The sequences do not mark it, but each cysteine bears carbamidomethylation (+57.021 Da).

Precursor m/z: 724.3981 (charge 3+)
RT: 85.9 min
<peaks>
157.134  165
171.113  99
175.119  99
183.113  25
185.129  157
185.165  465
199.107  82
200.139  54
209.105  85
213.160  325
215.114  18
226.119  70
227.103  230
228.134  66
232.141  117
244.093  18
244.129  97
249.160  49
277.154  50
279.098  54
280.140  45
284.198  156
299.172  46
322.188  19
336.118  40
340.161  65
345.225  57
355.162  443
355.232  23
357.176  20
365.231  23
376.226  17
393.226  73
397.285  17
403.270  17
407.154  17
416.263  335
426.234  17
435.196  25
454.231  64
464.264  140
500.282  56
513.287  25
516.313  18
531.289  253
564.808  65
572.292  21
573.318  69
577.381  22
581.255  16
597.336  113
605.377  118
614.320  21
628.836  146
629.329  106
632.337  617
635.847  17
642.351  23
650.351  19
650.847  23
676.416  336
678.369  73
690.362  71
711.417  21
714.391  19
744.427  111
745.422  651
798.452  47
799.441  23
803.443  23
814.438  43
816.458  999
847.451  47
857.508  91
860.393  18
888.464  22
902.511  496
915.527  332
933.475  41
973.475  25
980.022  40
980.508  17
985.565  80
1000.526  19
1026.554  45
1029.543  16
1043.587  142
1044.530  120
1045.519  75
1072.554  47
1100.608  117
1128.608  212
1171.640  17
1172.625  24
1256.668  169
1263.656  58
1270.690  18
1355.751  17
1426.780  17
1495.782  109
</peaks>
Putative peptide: VLALAHAPEPEQVALTDALGR [confident, 99%]
Modifications: none
Mass error: -1.0 ppm
Intensity explained: 76%
Bonds covered: 17 of 20
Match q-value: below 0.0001
Taxon: Paracoccus denitrificans
Precursor neutral mass: 2170.172 Da
Fragment assignments: y1 175.119 | y2 232.141 | y3 345.225 | y4 416.263 | y5 531.289 | y6 632.337 | y7 745.422 | y8 816.458 | y9 915.527 | y10 1043.587 | y11 1172.625 | y14 1495.782 | y19++ 980.022 | b2 213.160 | b3 284.198 | b4 397.285 | b6 605.377 | b7 676.416 | b9 902.511 | b10++ 500.282 | b11 1128.608 | b11++ 564.808 | b12 1256.668 | b12++ 628.836 | b13++ 678.369 | b14 1426.780 | y2-NH3 215.114 | y8-H2O 798.452 | y10-NH3 1026.554 | a2 185.165 | a6 577.381 | a11 1100.608 | int(VA) 171.113 | int(PE-CO) 199.107 | int(QV-CO) 200.139 | int(AH) 209.105 | int(PE) 227.103 | int(QV) 228.134 | int(AHA) 280.140 | int(QVA) 299.172 | int(LAH) 322.188 | int(PEQ) 355.162 | int(EQV) 357.176 | int(ALAH) 393.226 | int(HAPE) 435.196 | int(PEQV) 454.231 | int(PEPEQ) 581.255
Probable second peptide in the scan: ALYDGAIDLNAALK [z=2] - b2 185.129 | y5 516.313 | y7 744.427 | y8 857.508 | y10 985.565 | y12 1263.656

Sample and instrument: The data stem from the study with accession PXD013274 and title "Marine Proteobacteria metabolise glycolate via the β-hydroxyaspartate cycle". Taxon: Paracoccus denitrificans PD1222. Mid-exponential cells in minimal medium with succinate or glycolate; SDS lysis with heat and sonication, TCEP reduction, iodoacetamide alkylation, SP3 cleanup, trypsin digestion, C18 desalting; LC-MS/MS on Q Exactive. Protein cleavage by trypsin. Spectrometer: Q Exactive.